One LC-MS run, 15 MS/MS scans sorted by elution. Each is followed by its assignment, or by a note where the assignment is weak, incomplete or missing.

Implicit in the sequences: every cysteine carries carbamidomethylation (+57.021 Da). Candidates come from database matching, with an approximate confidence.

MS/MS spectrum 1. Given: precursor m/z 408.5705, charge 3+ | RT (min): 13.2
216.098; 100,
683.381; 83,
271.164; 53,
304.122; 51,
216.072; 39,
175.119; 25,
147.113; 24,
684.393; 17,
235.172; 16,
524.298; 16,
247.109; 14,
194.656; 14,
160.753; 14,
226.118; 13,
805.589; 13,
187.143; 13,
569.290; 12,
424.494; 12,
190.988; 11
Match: LRRDPQVSPR [0.60]
Marked peaks: 175.119 is y1, 683.381 is y6, 271.164 is b4 2+, 524.298 is b4-NH3

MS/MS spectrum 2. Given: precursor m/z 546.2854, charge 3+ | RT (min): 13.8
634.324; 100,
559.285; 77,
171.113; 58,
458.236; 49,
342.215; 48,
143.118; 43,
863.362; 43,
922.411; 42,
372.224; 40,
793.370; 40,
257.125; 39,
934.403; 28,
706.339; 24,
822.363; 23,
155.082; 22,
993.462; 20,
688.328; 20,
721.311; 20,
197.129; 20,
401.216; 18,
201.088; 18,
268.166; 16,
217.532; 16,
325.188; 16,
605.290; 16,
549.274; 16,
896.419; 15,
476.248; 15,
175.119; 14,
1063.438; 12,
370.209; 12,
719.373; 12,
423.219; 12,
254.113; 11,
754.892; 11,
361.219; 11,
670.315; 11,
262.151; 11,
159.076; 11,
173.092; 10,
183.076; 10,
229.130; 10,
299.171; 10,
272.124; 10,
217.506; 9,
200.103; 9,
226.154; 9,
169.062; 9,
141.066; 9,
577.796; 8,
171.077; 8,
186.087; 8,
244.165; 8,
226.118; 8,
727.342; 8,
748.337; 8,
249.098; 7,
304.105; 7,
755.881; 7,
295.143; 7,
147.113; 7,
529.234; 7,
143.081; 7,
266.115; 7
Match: none found
Seems to contain ions of: VAESTEDVSR (2+), giving 171.113 is b2, 175.119 is y1, 262.151 is y2, 361.219 is y3, 476.248 is y4, 605.290 is y5, 706.339 is y6, 793.370 is y7, 922.411 is y8

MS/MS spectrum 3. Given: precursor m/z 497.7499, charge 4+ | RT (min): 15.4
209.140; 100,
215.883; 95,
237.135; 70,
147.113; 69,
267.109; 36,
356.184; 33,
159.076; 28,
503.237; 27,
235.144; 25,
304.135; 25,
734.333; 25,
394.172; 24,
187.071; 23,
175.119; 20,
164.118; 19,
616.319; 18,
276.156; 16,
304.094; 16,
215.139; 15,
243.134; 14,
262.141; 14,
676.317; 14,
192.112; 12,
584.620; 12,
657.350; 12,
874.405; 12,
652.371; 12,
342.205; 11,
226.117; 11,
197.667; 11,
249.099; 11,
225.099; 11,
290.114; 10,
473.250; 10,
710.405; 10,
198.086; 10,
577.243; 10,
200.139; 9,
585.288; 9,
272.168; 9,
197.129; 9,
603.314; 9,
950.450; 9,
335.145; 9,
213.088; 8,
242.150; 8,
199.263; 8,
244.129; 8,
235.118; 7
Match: HVHEIQSHMGRLETADK [0.80]
Marked peaks: 147.113 is y1, 262.141 is y2, 584.620 is y15 3+, 237.135 is b2, 503.237 is b4, 616.319 is b5, 244.129 is y2-H2O, 356.184 is b3-H2O, 950.450 is b8-H2O, 209.140 is a2

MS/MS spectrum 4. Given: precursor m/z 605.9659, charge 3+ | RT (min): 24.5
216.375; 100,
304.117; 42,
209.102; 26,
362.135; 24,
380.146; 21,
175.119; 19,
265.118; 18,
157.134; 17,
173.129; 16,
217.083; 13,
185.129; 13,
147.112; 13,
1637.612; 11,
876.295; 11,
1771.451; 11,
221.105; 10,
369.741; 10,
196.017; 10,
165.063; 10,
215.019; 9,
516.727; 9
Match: not identified

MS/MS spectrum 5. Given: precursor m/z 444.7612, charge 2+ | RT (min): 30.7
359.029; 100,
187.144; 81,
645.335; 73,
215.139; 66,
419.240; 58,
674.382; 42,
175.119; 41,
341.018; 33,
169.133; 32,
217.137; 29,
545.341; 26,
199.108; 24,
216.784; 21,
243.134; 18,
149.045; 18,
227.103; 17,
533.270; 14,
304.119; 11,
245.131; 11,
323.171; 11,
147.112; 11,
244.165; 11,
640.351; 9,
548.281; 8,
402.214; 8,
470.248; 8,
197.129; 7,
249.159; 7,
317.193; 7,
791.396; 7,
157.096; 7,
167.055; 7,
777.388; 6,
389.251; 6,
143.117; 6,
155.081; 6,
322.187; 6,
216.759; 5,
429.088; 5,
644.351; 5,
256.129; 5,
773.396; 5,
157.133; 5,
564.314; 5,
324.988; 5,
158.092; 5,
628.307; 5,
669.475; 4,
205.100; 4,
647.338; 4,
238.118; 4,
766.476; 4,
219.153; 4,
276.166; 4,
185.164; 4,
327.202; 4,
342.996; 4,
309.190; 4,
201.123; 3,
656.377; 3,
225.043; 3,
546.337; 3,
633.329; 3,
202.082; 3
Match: TLEGVITR [0.65]
Marked peaks: 175.119 is y1, 276.166 is y2, 389.251 is y3, 545.341 is y5, 674.382 is y6, 215.139 is b2, 158.092 is y1-NH3, 656.377 is y6-H2O, 197.129 is b2-H2O, 187.144 is a2

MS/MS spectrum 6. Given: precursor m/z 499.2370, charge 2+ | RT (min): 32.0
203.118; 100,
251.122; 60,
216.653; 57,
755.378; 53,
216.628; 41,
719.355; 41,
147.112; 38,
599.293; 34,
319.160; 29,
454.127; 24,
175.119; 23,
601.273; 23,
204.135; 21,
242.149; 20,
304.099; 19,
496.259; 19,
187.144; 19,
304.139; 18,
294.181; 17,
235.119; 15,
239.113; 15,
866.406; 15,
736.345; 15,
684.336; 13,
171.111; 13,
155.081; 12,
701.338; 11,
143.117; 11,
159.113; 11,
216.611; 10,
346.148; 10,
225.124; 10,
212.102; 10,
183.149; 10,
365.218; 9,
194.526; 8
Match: unassigned

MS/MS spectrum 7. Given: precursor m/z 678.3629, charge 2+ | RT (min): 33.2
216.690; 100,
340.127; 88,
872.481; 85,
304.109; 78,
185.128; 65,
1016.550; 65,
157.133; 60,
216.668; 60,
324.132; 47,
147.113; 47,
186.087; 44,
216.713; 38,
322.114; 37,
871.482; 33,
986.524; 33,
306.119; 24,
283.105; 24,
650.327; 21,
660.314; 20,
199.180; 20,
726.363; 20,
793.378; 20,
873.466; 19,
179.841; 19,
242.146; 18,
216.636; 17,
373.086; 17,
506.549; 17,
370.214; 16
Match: ALGQNKSHTPFR [0.65]
Marked peaks: 872.481 is y7, 986.524 is y8, 185.128 is b2, 242.146 is b3, 370.214 is b4, 726.363 is y6-H2O, 1016.550 is b10-H2O, 157.133 is a2

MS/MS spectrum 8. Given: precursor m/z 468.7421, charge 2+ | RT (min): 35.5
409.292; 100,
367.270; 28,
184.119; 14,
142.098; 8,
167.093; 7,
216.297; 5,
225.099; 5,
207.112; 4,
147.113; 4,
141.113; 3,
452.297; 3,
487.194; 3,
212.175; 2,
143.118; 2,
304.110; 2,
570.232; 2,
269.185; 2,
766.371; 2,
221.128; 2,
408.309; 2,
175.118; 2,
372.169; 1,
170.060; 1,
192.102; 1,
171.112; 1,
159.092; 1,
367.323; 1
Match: no reliable match

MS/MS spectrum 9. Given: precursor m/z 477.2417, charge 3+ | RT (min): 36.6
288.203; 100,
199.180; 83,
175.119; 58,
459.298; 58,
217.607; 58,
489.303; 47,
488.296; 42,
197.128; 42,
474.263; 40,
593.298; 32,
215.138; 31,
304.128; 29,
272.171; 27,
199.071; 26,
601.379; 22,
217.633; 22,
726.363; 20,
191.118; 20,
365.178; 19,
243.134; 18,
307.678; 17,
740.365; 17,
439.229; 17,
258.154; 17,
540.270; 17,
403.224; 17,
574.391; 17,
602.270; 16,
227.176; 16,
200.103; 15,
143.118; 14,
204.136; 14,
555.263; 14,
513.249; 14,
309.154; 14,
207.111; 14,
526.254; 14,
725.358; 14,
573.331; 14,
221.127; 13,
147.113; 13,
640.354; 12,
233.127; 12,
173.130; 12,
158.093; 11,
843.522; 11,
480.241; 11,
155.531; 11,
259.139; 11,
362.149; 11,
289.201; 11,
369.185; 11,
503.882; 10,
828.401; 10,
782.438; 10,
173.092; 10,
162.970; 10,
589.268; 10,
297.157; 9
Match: LIEDTEDWRPR [0.50]
Marked peaks: 175.119 is y1, 272.171 is y2, 307.678 is y4 2+, 480.241 is y7 2+, 602.270 is y9 2+, 227.176 is b2, 158.093 is y1-NH3, 199.180 is a2

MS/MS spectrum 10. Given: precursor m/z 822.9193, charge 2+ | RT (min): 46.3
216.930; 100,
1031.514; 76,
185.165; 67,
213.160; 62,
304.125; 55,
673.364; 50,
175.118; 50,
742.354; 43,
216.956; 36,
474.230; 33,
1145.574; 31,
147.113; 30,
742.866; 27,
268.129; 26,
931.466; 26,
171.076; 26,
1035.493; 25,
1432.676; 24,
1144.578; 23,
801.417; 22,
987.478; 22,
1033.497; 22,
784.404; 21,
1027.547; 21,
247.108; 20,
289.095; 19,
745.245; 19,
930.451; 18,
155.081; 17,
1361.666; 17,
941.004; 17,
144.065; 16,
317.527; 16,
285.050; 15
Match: VLAGCLTEQGAEQLR [0.98]
From protein: 17-beta-hydroxysteroid dehydrogenase type 6 (HSD17B6, Q3T001); Location: 56-70; Residues the ladder does not order: V1-L2, G4-C5, G10-L14
Marked peaks: 175.118 is y1, 673.364 is y6, 801.417 is y7, 930.451 is y8, 1031.514 is y9, 1144.578 is y10, 1361.666 is y12, 1432.676 is y13, 213.160 is b2, 784.404 is y7-NH3, 185.165 is a2, 289.095 is internal AGC, 1145.574 is y10 iso1

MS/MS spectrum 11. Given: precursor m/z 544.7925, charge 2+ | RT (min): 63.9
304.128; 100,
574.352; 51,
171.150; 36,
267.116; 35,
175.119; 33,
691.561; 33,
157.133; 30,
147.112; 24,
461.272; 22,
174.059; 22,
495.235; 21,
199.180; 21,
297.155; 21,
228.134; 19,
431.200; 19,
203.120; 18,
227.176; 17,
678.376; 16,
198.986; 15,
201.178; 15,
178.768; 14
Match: (+42.01)-MQNVINTVK [0.75]
Marked peaks: 147.112 is y1, 461.272 is y4, 574.352 is y5, 174.059 is b1

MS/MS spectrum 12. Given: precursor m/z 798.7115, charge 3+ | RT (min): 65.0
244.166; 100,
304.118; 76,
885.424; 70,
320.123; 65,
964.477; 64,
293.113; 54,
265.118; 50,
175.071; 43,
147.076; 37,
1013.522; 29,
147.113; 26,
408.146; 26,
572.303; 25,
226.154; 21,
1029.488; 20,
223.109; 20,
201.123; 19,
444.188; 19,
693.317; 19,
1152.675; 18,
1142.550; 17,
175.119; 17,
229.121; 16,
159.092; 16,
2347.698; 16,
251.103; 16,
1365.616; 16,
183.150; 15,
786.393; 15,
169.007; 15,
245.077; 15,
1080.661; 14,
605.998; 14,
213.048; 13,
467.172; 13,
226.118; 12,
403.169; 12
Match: none found

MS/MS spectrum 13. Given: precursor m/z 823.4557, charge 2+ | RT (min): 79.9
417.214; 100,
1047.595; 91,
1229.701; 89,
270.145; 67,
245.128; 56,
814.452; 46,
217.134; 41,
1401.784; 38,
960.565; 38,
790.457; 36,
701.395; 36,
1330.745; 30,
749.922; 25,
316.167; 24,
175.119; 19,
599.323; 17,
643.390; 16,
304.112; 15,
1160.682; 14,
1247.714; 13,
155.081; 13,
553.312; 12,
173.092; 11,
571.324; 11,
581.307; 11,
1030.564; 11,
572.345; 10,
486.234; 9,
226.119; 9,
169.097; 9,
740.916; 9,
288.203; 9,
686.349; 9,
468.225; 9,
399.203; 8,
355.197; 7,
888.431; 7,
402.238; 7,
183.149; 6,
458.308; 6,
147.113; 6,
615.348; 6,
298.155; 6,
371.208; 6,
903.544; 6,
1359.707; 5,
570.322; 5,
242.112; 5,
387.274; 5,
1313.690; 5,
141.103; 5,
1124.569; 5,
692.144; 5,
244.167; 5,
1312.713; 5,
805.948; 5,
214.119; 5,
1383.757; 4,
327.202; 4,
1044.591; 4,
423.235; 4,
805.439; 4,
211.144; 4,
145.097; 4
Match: no confident match

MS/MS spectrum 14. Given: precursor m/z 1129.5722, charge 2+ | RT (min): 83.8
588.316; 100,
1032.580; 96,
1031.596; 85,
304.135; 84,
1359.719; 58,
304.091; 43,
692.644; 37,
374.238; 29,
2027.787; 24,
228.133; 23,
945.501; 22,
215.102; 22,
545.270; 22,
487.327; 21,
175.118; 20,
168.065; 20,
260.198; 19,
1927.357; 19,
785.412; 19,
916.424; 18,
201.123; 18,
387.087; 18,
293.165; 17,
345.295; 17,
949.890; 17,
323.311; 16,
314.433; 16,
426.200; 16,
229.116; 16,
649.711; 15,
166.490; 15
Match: unidentified

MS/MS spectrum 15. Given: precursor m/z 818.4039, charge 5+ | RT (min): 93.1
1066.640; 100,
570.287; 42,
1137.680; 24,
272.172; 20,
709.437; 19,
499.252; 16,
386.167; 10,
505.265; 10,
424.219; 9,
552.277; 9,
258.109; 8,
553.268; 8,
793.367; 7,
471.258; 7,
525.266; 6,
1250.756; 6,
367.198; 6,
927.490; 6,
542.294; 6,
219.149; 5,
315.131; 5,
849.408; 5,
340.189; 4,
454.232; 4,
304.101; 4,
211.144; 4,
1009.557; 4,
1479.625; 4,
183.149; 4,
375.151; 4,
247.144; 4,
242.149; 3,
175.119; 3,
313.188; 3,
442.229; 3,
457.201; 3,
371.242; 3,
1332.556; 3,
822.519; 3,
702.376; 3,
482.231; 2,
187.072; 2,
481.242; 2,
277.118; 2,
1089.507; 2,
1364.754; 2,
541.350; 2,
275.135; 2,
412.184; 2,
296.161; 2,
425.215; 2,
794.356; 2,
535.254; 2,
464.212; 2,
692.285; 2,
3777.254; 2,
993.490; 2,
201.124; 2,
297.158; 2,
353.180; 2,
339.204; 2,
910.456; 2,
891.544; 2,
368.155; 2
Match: not identified
Seems to contain ions of: AGEQLAPFLPQLVPR (2+), giving 175.119 is y1, 258.109 is b3, 272.172 is y2, 371.242 is y3, 386.167 is b4, 499.252 is b5, 570.287 is b6, 709.437 is y6, 822.519 is y7, 927.490 is b9, 1066.640 is y9, 1137.680 is y10, 1250.756 is y11, 1364.754 is b13

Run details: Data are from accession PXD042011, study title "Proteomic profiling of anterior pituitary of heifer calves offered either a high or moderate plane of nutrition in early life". The analysed material came from Bos taurus. The study asks how an enhanced plane of nutrition in early life affects the anterior pituitary proteome of heifer calves. Calves were fed a high or moderate plane of nutrition from 3 to 21 weeks of age. Anterior pituitary tissue was then harvested for label-free proteomics. Sample conditions: material: anterior pituitary; time: 21 weeks of age. Protease: trypsin. Fragmentation: HCD; instrument: Q Exactive HF.